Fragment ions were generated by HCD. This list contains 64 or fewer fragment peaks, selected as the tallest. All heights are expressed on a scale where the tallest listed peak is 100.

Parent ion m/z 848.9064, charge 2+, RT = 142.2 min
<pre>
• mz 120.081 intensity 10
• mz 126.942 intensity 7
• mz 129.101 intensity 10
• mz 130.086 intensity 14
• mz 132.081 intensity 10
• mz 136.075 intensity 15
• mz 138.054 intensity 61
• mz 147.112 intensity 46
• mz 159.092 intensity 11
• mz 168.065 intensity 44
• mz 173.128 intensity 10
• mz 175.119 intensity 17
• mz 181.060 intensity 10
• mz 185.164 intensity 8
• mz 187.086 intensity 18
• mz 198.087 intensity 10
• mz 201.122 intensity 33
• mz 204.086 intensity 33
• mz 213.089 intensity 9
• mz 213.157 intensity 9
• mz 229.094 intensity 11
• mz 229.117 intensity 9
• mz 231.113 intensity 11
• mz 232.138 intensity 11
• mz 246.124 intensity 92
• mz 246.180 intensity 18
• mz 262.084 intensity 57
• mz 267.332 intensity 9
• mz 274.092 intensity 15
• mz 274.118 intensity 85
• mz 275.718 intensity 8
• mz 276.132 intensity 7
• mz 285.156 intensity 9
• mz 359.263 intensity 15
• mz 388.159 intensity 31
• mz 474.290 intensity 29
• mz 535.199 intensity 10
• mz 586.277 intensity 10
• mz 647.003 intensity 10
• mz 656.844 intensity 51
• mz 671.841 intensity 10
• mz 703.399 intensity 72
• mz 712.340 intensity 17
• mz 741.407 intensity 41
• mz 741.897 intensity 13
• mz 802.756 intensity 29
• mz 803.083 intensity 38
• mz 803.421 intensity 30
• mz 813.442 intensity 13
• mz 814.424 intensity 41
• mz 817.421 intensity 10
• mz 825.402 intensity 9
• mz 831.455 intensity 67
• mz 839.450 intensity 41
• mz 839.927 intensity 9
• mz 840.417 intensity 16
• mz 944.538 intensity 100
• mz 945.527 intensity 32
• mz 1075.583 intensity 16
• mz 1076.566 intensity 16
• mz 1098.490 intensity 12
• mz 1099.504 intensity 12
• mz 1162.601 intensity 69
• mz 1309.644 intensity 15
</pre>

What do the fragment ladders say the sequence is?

Taking the precursor at m/z 848.9064 with its charge of 2+, we get a neutral mass of 1695.798 Da.

y series | from C-terminus | start H2O + H+ (19.018):
y1 147.112: +128.094 = K
y2 246.180: +99.068 = V
y3 359.263: +113.083 = L/I
y4 474.290: +115.027 = D
y6 703.399: +229.109 = a gap consistent with Q + T
y7 831.455: +128.056 = Q
y8 944.538: +113.083 = L/I
y9 1075.583: +131.045 = M
y10 1162.601: +87.018 = S
y11 1309.644: +147.043 = M(+15.99)
Between the last y ion and the whole peptide (MH+): 387.16 = a gap that this step does not resolve

b-ion series, N-terminus onward, starting at 1.007 (a proton):
b2 274.118: +273.111 = a gap consistent with C(+57.02) + L/I, or S + W
b3 388.159: +114.041 = N
b4 535.199: +147.040 = M(+15.99)

The steps fix <273.111>NM(ox)SMLQ<229.109>DLVK, where a mass stands for residues that they leave open. L stands for leucine or isoleucine, which have the same mass.

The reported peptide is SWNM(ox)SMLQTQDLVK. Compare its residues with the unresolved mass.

- SW: calculated 273.111, observed 273.111
- TQ: calculated 229.106, observed 229.109
Peptide mass: 1695.796 Da (calculated).

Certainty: 0.99
Annotated peaks:
m/z 147.112: y1
m/z 246.180: y2
m/z 359.263: y3
m/z 474.290: y4
m/z 703.399: y6
m/z 831.455: y7
m/z 944.538: y8
m/z 1075.583: y9
m/z 1162.601: y10
m/z 1309.644: y11
m/z 712.340: y12^2
m/z 274.118: b2
m/z 388.159: b3
m/z 535.199: b4
m/z 129.101: y1-H2O
m/z 130.086: y1-NH3
m/z 813.442: y7-H2O
m/z 814.424: y7-NH3
m/z 246.124: a2
m/z 201.122: internal-DL-CO
m/z 229.117: internal-DL
m/z 262.084: internal-NM(ox)
m/z 159.092: immonium W